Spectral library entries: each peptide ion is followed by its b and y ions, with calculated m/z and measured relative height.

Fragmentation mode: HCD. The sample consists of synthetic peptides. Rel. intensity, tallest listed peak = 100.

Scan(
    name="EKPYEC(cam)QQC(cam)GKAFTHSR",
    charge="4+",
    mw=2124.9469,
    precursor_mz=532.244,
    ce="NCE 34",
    mzs=[175.119, 200.109, 250.632, 258.145, 262.151, 324.167, 359.685, 399.210, 423.733, 452.243, 468.200, 493.891, 500.258, 518.261, 532.259, 591.259, 596.288, 623.610, 647.326, 660.317, 718.363, 740.321, 804.854, 807.334, 846.458, 886.386, 903.480, 935.393, 1063.510, 1191.569],
    intensities=[15, 11, 5, 4, 24, 5, 5, 30, 8, 13, 20, 5, 66, 7, 100, 4, 16, 80, 51, 9, 79, 48, 61, 3, 9, 60, 21, 3, 17, 7],
    ann=["y1", "y3^2+", "y4^2+", "b2", "y2", "y5^2+", "y6^2+", "y3", "y7^2+", "y8^2+", "b7^2+", "y12^3+", "y4", "b4", "y9^2+", "y14^3+", "y10^2+", "y15^3+", "y5", "y11^2+", "y6", "b12^2+", "y13^2+", "b6", "y7", "y14^2+", "y8", "b7", "y9", "y10"]
)

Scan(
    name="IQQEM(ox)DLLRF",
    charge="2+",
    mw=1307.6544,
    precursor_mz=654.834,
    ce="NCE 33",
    mzs=[166.086, 242.150, 322.187, 370.208, 435.271, 499.251, 534.263, 548.355, 598.292, 663.382, 810.418, 939.460, 1067.519, 1195.578],
    intensities=[9, 73, 44, 14, 34, 4, 5, 35, 5, 34, 35, 60, 100, 10],
    ann=["y1", "b2", "y2", "b3", "y3", "b4", "y8^2+", "y4", "y9^2+", "y5", "y6", "y7", "y8", "y9"]
)

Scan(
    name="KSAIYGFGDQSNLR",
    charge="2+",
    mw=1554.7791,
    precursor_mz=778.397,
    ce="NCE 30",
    mzs=[175.119, 216.134, 287.171, 288.203, 400.255, 402.246, 489.278, 563.319, 578.773, 617.337, 620.340, 714.349, 732.363, 767.409, 789.385, 936.453, 939.457, 993.475, 1156.538, 1269.622, 1340.659, 1427.691],
    intensities=[17, 13, 17, 3, 37, 3, 7, 23, 7, 50, 7, 3, 7, 10, 47, 27, 10, 100, 100, 20, 13, 10],
    ann=["y1", "b2", "b3", "y2", "b4", "y3", "y4", "b5", "y10^2+", "y5", "b6", "y13^2+", "y6", "b7", "y7", "y8", "b9", "y9", "y10", "y11", "y12", "y13"]
)

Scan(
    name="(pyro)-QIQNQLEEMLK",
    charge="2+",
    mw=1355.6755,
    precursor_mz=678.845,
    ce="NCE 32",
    mzs=[147.113, 225.123, 260.197, 353.182, 391.237, 467.225, 520.280, 595.283, 649.323, 708.367, 762.407, 890.465, 1004.508],
    intensities=[67, 36, 33, 100, 21, 20, 44, 48, 58, 16, 70, 26, 51],
    ann=["y1", "b2", "y2", "b3", "y3", "b4", "y4", "b5", "y5", "b6", "y6", "y7", "y8"]
)

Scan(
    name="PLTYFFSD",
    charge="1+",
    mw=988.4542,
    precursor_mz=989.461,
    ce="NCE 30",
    mzs=[211.144, 221.077, 312.192, 368.145, 475.255, 515.214, 622.324, 769.392],
    intensities=[51, 8, 100, 13, 42, 7, 27, 7],
    ann=["b2", "y2", "b3", "y3", "b4", "y4", "b5", "b6"]
)

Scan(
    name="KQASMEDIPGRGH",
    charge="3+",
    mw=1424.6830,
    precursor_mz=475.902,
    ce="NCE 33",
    mzs=[110.071, 156.077, 257.161, 262.140, 318.682, 328.198, 369.199, 415.230, 426.221, 506.237, 523.274, 529.253, 546.270, 636.358, 675.313, 751.385, 790.340, 880.427, 903.424],
    intensities=[31, 68, 3, 48, 2, 7, 2, 3, 14, 7, 100, 2, 8, 5, 4, 4, 37, 2, 2],
    ann=["H immonium", "y1", "b2", "y5^2+", "y6^2+", "b3", "y3", "b4", "y4", "y9^2+", "y5", "b10^2+", "b5", "y6", "b6", "y7", "b7", "y8", "b8"]
)

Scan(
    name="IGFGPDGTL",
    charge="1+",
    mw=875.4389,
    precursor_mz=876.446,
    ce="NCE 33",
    mzs=[171.113, 233.150, 290.171, 318.181, 375.203, 405.198, 502.251, 559.272, 587.282, 644.304, 706.341, 745.352, 763.362],
    intensities=[4, 2, 4, 5, 10, 2, 100, 81, 12, 3, 24, 20, 14],
    ann=["b2", "y2", "y3", "b3", "b4", "y4", "y5", "y6", "b6", "b7", "y7", "b8", "y8"]
)

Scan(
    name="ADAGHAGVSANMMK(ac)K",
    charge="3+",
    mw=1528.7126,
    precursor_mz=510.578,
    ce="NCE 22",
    mzs=[147.113, 187.071, 258.108, 290.153, 290.627, 317.218, 340.162, 347.175, 382.693, 383.678, 419.196, 426.209, 448.259, 452.189, 476.218, 504.254, 523.226, 541.738, 579.299, 636.813, 672.332, 679.316, 692.311, 693.342, 729.845, 764.379, 766.348, 837.385, 851.411, 951.428, 1007.501, 1078.538, 1082.468, 1213.509],
    intensities=[15, 41, 3, 13, 1, 19, 11, 33, 17, 23, 18, 31, 86, 5, 40, 5, 5, 18, 69, 14, 96, 57, 8, 100, 51, 22, 38, 31, 24, 31, 3, 2, 4, 2],
    ann=["y1", "b2", "b3", "y4^2+", "b7^2+", "y2", "b8^2+", "y5^2+", "y6^2+", "b9^2+", "b10^2+", "y7^2+", "y3", "b5", "b11^2+", "y9^2+", "b6", "b12^2+", "y4", "y12^2+", "y13^2+", "b8", "b14^2+", "y5", "y14^2+", "y6", "b9", "b10", "y7", "b11", "y9", "y10", "b12", "b13"]
)

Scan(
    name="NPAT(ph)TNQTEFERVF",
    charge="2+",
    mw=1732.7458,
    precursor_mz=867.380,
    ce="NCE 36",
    mzs=[166.086, 212.103, 283.140, 421.256, 550.298, 697.367, 826.409, 927.457, 1055.516, 1169.559, 1270.606],
    intensities=[23, 100, 39, 48, 40, 82, 72, 86, 65, 90, 71],
    ann=["y1", "b2", "b3", "y3", "y4", "y5", "y6", "y7", "y8", "y9", "y10"]
)